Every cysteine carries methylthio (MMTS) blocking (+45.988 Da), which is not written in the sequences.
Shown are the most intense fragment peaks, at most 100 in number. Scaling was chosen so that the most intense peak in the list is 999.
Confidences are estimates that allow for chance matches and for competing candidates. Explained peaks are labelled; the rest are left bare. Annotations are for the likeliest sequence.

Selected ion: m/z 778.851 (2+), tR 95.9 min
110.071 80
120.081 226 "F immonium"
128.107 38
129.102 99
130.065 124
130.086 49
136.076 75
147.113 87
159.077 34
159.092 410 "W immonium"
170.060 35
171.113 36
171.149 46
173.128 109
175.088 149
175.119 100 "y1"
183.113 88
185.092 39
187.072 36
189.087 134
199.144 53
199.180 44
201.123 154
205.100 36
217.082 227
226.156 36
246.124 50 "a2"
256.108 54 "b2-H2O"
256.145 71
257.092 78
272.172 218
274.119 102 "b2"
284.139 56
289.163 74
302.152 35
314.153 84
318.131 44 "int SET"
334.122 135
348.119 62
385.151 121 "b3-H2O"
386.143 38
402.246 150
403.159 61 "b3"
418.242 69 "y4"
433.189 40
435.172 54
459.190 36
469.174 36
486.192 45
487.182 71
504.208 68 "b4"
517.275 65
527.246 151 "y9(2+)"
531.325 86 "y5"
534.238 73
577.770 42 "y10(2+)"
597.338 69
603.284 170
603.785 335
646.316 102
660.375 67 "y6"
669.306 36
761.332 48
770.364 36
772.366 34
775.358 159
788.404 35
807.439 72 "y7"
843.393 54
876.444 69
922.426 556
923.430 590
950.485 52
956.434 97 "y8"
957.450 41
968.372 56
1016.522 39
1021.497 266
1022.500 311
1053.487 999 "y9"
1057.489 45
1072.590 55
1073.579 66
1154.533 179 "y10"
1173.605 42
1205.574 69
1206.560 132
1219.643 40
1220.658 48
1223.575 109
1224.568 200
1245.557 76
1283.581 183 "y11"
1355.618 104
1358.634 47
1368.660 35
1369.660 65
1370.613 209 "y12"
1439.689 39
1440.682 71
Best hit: WSETPCFEIATAR [confident, 99%]
Modifications: only the fixed ones
Chemical formula: C68H101N17O21S2
Calculated monoisotopic mass: 1555.6799 Da
Cleavages seen: 10 of 12
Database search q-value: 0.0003
Observed mass: 1555.687 Da
Order taken from the database: A10-A12
Another precursor seems to contribute: VTM(+15.99)WVFEEDIGGR (2+, m/z 777.87): 201.123 [b2], 289.163 [y3], 402.246 [y4], 517.275 [y5], 534.238 [b4], 646.316 [y6], 775.358 [y7], 922.426 [y8], 1021.497 [y9]

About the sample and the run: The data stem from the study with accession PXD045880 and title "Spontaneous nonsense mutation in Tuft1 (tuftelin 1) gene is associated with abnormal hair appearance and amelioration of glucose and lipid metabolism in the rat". The sample material stems from Rattus norvegicus. Experimental condition: strain: BXH6 recombinant inbred; material: liver; genotype: Tuft1 nonsense mutant. The proteins had been digested by trypsin. Fragment spectra were generated by HCD and measured on Orbitrap Exploris 480.